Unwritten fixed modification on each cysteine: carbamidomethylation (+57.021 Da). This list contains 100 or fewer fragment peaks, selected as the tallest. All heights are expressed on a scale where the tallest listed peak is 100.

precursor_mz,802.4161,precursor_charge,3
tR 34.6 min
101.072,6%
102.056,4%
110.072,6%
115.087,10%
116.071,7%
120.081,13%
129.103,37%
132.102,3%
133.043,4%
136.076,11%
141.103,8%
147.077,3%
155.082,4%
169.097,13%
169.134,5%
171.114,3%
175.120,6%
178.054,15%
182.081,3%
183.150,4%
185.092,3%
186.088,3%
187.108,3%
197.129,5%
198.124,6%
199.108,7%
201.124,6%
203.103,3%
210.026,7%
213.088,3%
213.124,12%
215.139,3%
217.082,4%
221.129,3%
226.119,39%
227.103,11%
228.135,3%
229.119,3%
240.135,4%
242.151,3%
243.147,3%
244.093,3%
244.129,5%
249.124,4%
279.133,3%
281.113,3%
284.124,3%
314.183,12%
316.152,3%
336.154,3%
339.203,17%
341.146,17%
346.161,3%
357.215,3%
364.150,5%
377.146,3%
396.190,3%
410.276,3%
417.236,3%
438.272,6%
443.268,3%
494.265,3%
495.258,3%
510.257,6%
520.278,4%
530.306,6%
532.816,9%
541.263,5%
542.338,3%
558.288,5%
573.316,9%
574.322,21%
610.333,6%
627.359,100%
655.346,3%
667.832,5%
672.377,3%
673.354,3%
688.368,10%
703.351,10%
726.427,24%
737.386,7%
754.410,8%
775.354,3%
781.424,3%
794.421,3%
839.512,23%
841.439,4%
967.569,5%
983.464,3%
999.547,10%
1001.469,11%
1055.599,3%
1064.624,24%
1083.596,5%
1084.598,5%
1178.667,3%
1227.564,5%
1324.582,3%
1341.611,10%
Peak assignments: 175.120 y1 +R | 530.306 y5 | 627.359 y6 +P | 314.183 y6++ | 726.427 y7 +V | 839.512 y8 +L | 967.569 y9 +Q | 1064.624 y10 +P | 532.816 y10++ | 1178.667 y11 +N | 558.288 b5 | 655.346 b6 +P | 754.410 b7 +V | 841.439 b8 +S | 1001.469 b9 +C | 1227.564 b11 +PE | 1341.611 b12 +N | 610.333 y6-NH3 | 541.263 b5-NH3 | 737.386 b7-NH3 | 983.464 b9-H2O | 1324.582 b12-NH3 | 775.354 b14-NH3++ | 226.119 int PGA | 242.151 int GAL | 316.152 int VSE | 339.203 int PQL | 341.146 int ENP | 438.272 int PQLV | 101.072 imm Q | 102.056 imm E | 133.043 imm C(cam)
Best match: KVSENPVSCPENPQLVPGALNR (almost certain)
Molecular formula: C102H169N31O34S | Theoretical neutral mass: 2404.2169 Da | Share of listed intensity explained: 49% | Observed mass: 2404.226 Da | Order taken from the database: K1-N5, P10-E11, G18-N21

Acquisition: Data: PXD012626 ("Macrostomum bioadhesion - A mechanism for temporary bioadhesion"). The origin of the sample is Macrostomum lignano. Conditions of this sample: strain: DV1; material: tail tissue; extract: deglycosylated. For digestion, Lys-N was used. Data were collected with HCD fragmentation on Q Exactive.